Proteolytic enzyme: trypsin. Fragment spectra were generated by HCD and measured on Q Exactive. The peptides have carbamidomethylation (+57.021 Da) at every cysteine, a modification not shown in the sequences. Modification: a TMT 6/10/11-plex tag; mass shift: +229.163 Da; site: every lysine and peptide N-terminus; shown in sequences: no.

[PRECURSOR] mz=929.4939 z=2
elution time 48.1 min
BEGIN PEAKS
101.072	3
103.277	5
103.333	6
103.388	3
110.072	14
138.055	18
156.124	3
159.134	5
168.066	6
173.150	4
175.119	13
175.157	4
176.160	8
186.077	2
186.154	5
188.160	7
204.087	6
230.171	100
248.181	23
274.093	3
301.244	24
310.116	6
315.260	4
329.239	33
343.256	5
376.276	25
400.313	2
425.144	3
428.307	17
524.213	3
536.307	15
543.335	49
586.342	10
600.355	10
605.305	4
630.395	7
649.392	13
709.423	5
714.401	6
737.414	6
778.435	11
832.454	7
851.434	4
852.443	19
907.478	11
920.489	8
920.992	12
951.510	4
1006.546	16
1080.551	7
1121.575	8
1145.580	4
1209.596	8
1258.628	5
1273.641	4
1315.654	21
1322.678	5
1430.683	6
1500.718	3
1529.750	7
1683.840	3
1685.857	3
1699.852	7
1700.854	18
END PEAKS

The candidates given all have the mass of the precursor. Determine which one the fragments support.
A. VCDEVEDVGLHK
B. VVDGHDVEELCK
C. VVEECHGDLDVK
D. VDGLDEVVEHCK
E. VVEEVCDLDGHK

B, sequence VVDGHDVEELCK.

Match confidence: 99%
Matched peaks:
110.072 → Imm-H
230.171 → cleaved tag
301.244 → a1
310.116 → int DGH
329.239 → b1
376.276 → y1
400.313 → a2
425.144 → int DGHD
428.307 → b2
536.307 → y2
543.335 → b3
600.355 → b4
605.305 → b9++
649.392 → y3
709.423 → a5
737.414 → b5
778.435 → y4
852.443 → b6
907.478 → y5
920.489 → precursor-H2O++
920.992 → precursor-H2O++ isotope
951.510 → b7
1006.546 → y6
1080.551 → b8
1121.575 → y7
1209.596 → b9
1258.628 → y8
1315.654 → y9
1322.678 → b10
1430.683 → y10
1529.750 → y11